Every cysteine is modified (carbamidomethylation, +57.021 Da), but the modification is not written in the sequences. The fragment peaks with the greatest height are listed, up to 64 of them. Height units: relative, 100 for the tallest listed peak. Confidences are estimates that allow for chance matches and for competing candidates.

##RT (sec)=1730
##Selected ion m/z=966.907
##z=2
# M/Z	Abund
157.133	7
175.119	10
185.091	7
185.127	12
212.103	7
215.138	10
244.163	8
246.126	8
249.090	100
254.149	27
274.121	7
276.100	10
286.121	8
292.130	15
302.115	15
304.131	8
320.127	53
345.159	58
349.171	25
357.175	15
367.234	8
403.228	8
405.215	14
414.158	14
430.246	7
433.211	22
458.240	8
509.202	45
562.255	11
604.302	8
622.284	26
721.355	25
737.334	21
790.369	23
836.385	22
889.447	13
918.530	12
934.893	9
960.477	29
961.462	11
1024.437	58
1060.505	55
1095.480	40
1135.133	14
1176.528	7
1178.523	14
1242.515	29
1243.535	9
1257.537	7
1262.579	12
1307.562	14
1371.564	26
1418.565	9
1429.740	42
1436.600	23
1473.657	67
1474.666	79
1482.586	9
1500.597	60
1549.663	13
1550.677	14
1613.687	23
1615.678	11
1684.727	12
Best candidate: M(+15.99)TAIEEM(+15.99)AGMDVLCSDK (very high)
PTMs: oxidation on M1 and oxidation on M7 | Molecular formula: C76H129N19O31S4 | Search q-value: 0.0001 | Measured neutral mass: 1931.799 Da | Order not shown by the fragments: M1-T2, G9-M10, S15-K17
Peak identities: 157.133 (int(AI-CO)), 185.091 (b2-CH4SO), 185.127 (int(AI)), 246.126 (int(LC-CO)), 249.090 (b2), 274.121 (int(LC)), 276.100 (int(M(+15.99)AG)), 292.130 (a3), 302.115 (b3-H2O), 320.127 (b3), 349.171 (y3), 405.215 (a4), 433.211 (b4), 509.202 (y4), 562.255 (b5), 622.284 (y5), 721.355 (y6), 836.385 (y7), 1024.437 (y9), 1095.480 (y10), 1178.523 (y11-CH4SO), 1242.515 (y11), 1307.562 (y12-CH4SO), 1371.564 (y12), 1436.600 (y13-CH4SO), 1482.586 (y13-H2O), 1500.597 (y13), 1613.687 (y14), 1684.727 (y15)

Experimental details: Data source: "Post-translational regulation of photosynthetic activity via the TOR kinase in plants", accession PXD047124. The sample is from Nicotiana benthamiana. Conditions of this sample: material: leaf; treatment: biotin labelling; extract: streptavidin enrichment of biotinylated proteins. Proteins were proteolysed with trypsin. Which instrument and fragmentation? Q Exactive and HCD.